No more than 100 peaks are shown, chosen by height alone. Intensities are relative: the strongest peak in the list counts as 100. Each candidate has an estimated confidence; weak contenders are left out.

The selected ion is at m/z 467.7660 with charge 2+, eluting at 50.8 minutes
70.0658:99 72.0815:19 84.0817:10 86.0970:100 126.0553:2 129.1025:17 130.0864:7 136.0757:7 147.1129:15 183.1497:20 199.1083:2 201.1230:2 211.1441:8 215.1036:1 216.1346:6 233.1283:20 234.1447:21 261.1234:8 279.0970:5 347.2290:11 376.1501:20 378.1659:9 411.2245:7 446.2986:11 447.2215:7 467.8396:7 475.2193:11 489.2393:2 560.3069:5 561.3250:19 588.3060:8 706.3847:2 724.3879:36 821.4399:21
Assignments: y1 (147.11), y2 (234.14), y3 (347.23), y4 (446.30), y5 (561.33), y6 (724.39), y7 (821.44), y7^2 (411.22), b2 (211.14), b4 (489.24), b5 (588.31), y1-H2O (129.10), y1-NH3 (130.09), y2-H2O (216.13), a2 (183.15), a5 (560.31), int LS (201.12), int DV (215.10), int PY-CO (233.13), int PY (261.12), int YD (279.10), int PYD (376.15), int YDV (378.17), int PYDV (475.22), immonium P (70.07), immonium V (72.08), immonium K-NH3 (84.08), immonium L/I (86.10), immonium Y (136.08)
Best match: LPYDVLSK
Probability: 99%
Chemical formula: C44H71N9O13
Share of listed intensity explained: 97%
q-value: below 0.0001

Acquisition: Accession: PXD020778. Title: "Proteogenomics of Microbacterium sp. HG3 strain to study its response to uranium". Organism(s): Microbacterium sp. Conditions of this sample: strain: HG3. Peptides were produced with trypsin as the protease. Instrument used: Q Exactive HF.